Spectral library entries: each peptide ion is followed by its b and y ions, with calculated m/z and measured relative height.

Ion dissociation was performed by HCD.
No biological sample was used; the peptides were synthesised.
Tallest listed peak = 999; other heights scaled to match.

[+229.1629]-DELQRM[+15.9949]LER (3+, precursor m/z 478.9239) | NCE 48
#1 Peak: 175.119 / 709 "y1"
#2 Peak: 304.162 / 160 "y2"
#3 Peak: 345.197 / 589 "b1"
#4 Peak: 417.246 / 170 "y3"
#5 Peak: 436.245 / 260 "b5(2+)"
#6 Peak: 474.240 / 999 "b2"
#7 Peak: 587.324 / 330 "b3"
#8 Peak: 715.382 / 150 "b4"

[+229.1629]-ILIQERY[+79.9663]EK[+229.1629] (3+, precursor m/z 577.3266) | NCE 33
#1 Peak: 343.254 / 569 "b1"
#2 Peak: 374.678 / 20 "y3(2+)"
#3 Peak: 376.276 / 569 "y1"
#4 Peak: 452.728 / 999 "y4(2+)"
#5 Peak: 456.338 / 559 "b2"
#6 Peak: 491.816 / 350 "b6(2+)"
#7 Peak: 505.318 / 340 "y2"
#8 Peak: 517.250 / 130 "y5(2+)"
#9 Peak: 569.422 / 470 "b3"
#10 Peak: 613.331 / 50 "b7(2+)"
#11 Peak: 637.821 / 200 "y7(2+)"
#12 Peak: 677.852 / 160 "b8(2+)"
#13 Peak: 694.363 / 549 "y8(2+)"
#14 Peak: 697.481 / 200 "b4"
#15 Peak: 748.348 / 190 "y3"
#16 Peak: 826.524 / 170 "b5"

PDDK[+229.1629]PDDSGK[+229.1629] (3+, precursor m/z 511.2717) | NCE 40
#1 Peak: 213.087 / 440 "b2"
#2 Peak: 328.114 / 649 "b3"
#3 Peak: 343.190 / 370 "b4(2+)"
#4 Peak: 376.276 / 290 "y1"
#5 Peak: 391.716 / 20 "b5(2+)"
#6 Peak: 424.222 / 80 "y6(2+)"
#7 Peak: 433.297 / 609 "y2"
#8 Peak: 449.229 / 50 "b6(2+)"
#9 Peak: 506.743 / 20 "b7(2+)"
#10 Peak: 520.329 / 999 "y3"
#11 Peak: 602.851 / 370 "y7(2+)"
#12 Peak: 635.356 / 729 "y4"
#13 Peak: 660.364 / 150 "y8(2+)"
#14 Peak: 685.372 / 440 "b4"
#15 Peak: 717.877 / 270 "y9(2+)"
#16 Peak: 750.383 / 619 "y5"
#17 Peak: 847.436 / 689 "y6"
#18 Peak: 1012.478 / 20 "b7"

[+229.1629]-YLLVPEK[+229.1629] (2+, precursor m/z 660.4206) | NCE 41
#1 Peak: 376.276 / 330 "y1"
#2 Peak: 393.234 / 460 "b1"
#3 Peak: 505.318 / 90 "y2"
#4 Peak: 506.318 / 569 "b2"
#5 Peak: 602.371 / 999 "y3"
#6 Peak: 619.402 / 689 "b3"
#7 Peak: 701.440 / 190 "y4"
#8 Peak: 718.470 / 260 "b4"
#9 Peak: 814.524 / 70 "y5"
#10 Peak: 815.523 / 10 "b5"
#11 Peak: 927.608 / 40 "y6"
#12 Peak: 944.565 / 20 "b6"

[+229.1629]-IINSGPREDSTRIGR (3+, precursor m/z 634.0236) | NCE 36
#1 Peak: 175.119 / 350 "y1"
#2 Peak: 232.140 / 70 "y2"
#3 Peak: 343.254 / 400 "b1"
#4 Peak: 345.206 / 190 "y6(2+)"
#5 Peak: 402.720 / 40 "y7(2+)"
#6 Peak: 456.338 / 210 "b2"
#7 Peak: 484.298 / 160 "b7(2+)"
#8 Peak: 548.819 / 110 "b8(2+)"
#9 Peak: 570.381 / 230 "b3"
#10 Peak: 606.333 / 999 "b9(2+)"
#11 Peak: 649.849 / 70 "b10(2+)"
#12 Peak: 657.413 / 150 "b4"
#13 Peak: 689.405 / 210 "y6"
#14 Peak: 700.373 / 110 "b11(2+)"
#15 Peak: 714.435 / 240 "b5"
#16 Peak: 722.866 / 40 "y13(2+)"
#17 Peak: 778.423 / 80 "b12(2+)"
#18 Peak: 779.408 / 140 "y14(2+)"
#19 Peak: 804.432 / 60 "y7"
#20 Peak: 834.965 / 40 "b13(2+)"
#21 Peak: 863.476 / 430 "b14(2+)"
#22 Peak: 1211.658 / 30 "b9"

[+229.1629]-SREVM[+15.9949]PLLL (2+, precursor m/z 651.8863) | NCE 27
#1 Peak: 245.186 / 80 "y2"
#2 Peak: 424.729 / 90 "b5(2+)"
#3 Peak: 455.323 / 70 "y4"
#4 Peak: 473.255 / 30 "b6(2+)"
#5 Peak: 529.797 / 629 "b7(2+)"
#6 Peak: 586.339 / 999 "b8(2+)"
#7 Peak: 602.358 / 20 "y5"
#8 Peak: 701.427 / 10 "y6"
#9 Peak: 848.450 / 40 "b5"
#10 Peak: 1058.587 / 20 "b7"

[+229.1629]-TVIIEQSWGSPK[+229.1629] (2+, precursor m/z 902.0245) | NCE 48
#1 Peak: 331.218 / 999 "b1"
#2 Peak: 376.276 / 210 "y1"
#3 Peak: 430.286 / 929 "b2"
#4 Peak: 473.328 / 470 "y2"
#5 Peak: 543.370 / 529 "b3"
#6 Peak: 560.361 / 50 "y3"
#7 Peak: 617.382 / 70 "y4"
#8 Peak: 656.454 / 130 "b4"
#9 Peak: 785.497 / 80 "b5"
#10 Peak: 803.461 / 20 "y5"
#11 Peak: 890.493 / 10 "y6"
#12 Peak: 913.556 / 30 "b6"
#13 Peak: 1000.588 / 10 "b7"

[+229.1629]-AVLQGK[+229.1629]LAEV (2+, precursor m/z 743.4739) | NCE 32
#1 Peak: 247.129 / 10 "y2"
#2 Peak: 301.207 / 500 "b1"
#3 Peak: 400.276 / 549 "b2"
#4 Peak: 513.360 / 340 "b3"
#5 Peak: 528.352 / 410 "b6(2+)"
#6 Peak: 584.895 / 519 "b7(2+)"
#7 Peak: 620.413 / 709 "b8(2+)"
#8 Peak: 641.418 / 250 "b4"
#9 Peak: 684.934 / 999 "b9(2+)"
#10 Peak: 698.440 / 50 "b5"
#11 Peak: 788.508 / 60 "y5"
#12 Peak: 845.529 / 250 "y6"
#13 Peak: 973.588 / 170 "y7"
#14 Peak: 1086.672 / 240 "y8"
#15 Peak: 1185.740 / 140 "y9"

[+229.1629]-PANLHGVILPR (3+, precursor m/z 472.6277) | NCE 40
#1 Peak: 175.119 / 130 "y1"
#2 Peak: 272.172 / 170 "y2"
#3 Peak: 381.727 / 150 "b5(2+)"
#4 Peak: 385.256 / 80 "y3"
#5 Peak: 396.248 / 150 "y7(2+)"
#6 Peak: 398.260 / 210 "b2"
#7 Peak: 410.237 / 320 "b6(2+)"
#8 Peak: 459.772 / 80 "b7(2+)"
#9 Peak: 498.340 / 220 "y4"
#10 Peak: 512.303 / 999 "b3"
#11 Peak: 516.314 / 20 "b8(2+)"
#12 Peak: 597.408 / 370 "y5"
#13 Peak: 625.387 / 430 "b4"
#14 Peak: 654.430 / 699 "y6"
#15 Peak: 791.489 / 90 "y7"

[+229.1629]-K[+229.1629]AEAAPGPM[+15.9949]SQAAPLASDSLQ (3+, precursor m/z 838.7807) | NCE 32
#1 Peak: 147.076 / 480 "y1"
#2 Peak: 260.160 / 200 "y2"
#3 Peak: 347.193 / 30 "y3"
#4 Peak: 394.258 / 40 "b3(2+)"
#5 Peak: 429.776 / 60 "b4(2+)"
#6 Peak: 462.219 / 10 "y4"
#7 Peak: 465.295 / 280 "b5(2+)"
#8 Peak: 513.821 / 20 "b6(2+)"
#9 Peak: 542.332 / 180 "b7(2+)"
#10 Peak: 549.251 / 40 "y5"
#11 Peak: 587.428 / 50 "b1"
#12 Peak: 590.858 / 40 "b8(2+)"
#13 Peak: 620.289 / 40 "y6"
#14 Peak: 658.465 / 20 "b2"
#15 Peak: 664.376 / 210 "b9(2+)"
#16 Peak: 707.892 / 120 "b10(2+)"
#17 Peak: 771.921 / 340 "b11(2+)"
#18 Peak: 787.508 / 50 "b3"
#19 Peak: 807.440 / 769 "b12(2+)"
#20 Peak: 830.425 / 210 "y8"
#21 Peak: 842.958 / 999 "b13(2+)"
#22 Peak: 858.545 / 100 "b4"
#23 Peak: 891.485 / 20 "b14(2+)"
#24 Peak: 929.582 / 470 "b5"
#25 Peak: 948.027 / 80 "b15(2+)"
#26 Peak: 1026.635 / 10 "b6"
#27 Peak: 1083.656 / 60 "b7"
#28 Peak: 1128.091 / 20 "b19(2+)"
#29 Peak: 1327.744 / 10 "b9"
#30 Peak: 1684.909 / 20 "b13"

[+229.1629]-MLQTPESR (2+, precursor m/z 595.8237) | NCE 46
#1 Peak: 175.119 / 769 "y1"
#2 Peak: 262.151 / 999 "y2"
#3 Peak: 361.211 / 889 "b1"
#4 Peak: 391.194 / 20 "y3"
#5 Peak: 474.295 / 639 "b2"
#6 Peak: 488.246 / 290 "y4"
#7 Peak: 589.294 / 100 "y5"
#8 Peak: 602.353 / 729 "b3"
#9 Peak: 703.401 / 250 "b4"
#10 Peak: 717.353 / 70 "y6"
#11 Peak: 830.437 / 110 "y7"
#12 Peak: 929.496 / 20 "b6"

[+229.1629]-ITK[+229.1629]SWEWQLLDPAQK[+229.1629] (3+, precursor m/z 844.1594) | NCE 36
#1 Peak: 336.716 / 60 "y4(2+)"
#2 Peak: 343.254 / 270 "b1"
#3 Peak: 376.276 / 260 "y1"
#4 Peak: 401.284 / 30 "b3(2+)"
#5 Peak: 444.302 / 20 "b2"
#6 Peak: 444.800 / 50 "b4(2+)"
#7 Peak: 504.334 / 120 "y2"
#8 Peak: 537.839 / 60 "b5(2+)"
#9 Peak: 575.371 / 100 "y3"
#10 Peak: 602.361 / 350 "b6(2+)"
#11 Peak: 672.424 / 999 "y4"
#12 Peak: 695.400 / 210 "b7(2+)"
#13 Peak: 759.429 / 589 "b8(2+)"
#14 Peak: 787.451 / 210 "y5"
#15 Peak: 815.971 / 280 "b9(2+)"
#16 Peak: 872.514 / 80 "b10(2+)"
#17 Peak: 888.592 / 20 "b4"
#18 Peak: 900.535 / 140 "y6"
#19 Peak: 930.027 / 300 "b11(2+)"
#20 Peak: 1013.619 / 90 "y7"
#21 Peak: 1074.671 / 30 "b5"
#22 Peak: 1094.612 / 20 "y14(2+)"
#23 Peak: 1141.678 / 40 "y8"
#24 Peak: 1203.714 / 110 "b6"
#25 Peak: 1327.757 / 30 "y9"
#26 Peak: 1389.793 / 40 "b7"
#27 Peak: 1517.852 / 40 "b8"
#28 Peak: 1630.936 / 10 "b9"
#29 Peak: 1744.020 / 10 "b10"
#30 Peak: 1859.047 / 20 "b11"

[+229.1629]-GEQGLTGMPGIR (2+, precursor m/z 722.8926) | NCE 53
#1 Peak: 175.119 / 999 "y1"
#2 Peak: 287.192 / 420 "b1"
#3 Peak: 288.203 / 70 "y2"
#4 Peak: 416.234 / 669 "b2"
#5 Peak: 442.277 / 270 "y4"
#6 Peak: 544.293 / 460 "b3"
#7 Peak: 573.318 / 200 "y5"
#8 Peak: 601.314 / 999 "b4"
#9 Peak: 630.339 / 40 "y6"
#10 Peak: 714.398 / 230 "b5"
#11 Peak: 815.446 / 150 "b6"
#12 Peak: 844.471 / 50 "y8"
#13 Peak: 872.468 / 150 "b7"

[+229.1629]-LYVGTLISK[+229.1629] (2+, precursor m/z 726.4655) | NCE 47
#1 Peak: 343.254 / 999 "b1"
#2 Peak: 376.276 / 210 "y1"
#3 Peak: 463.308 / 320 "y2"
#4 Peak: 506.318 / 430 "b2"
#5 Peak: 576.392 / 100 "y3"
#6 Peak: 605.386 / 90 "b3"
#7 Peak: 662.407 / 110 "b4"
#8 Peak: 689.476 / 30 "y4"
#9 Peak: 763.455 / 80 "b5"
#10 Peak: 847.545 / 20 "y6"
#11 Peak: 876.539 / 20 "b6"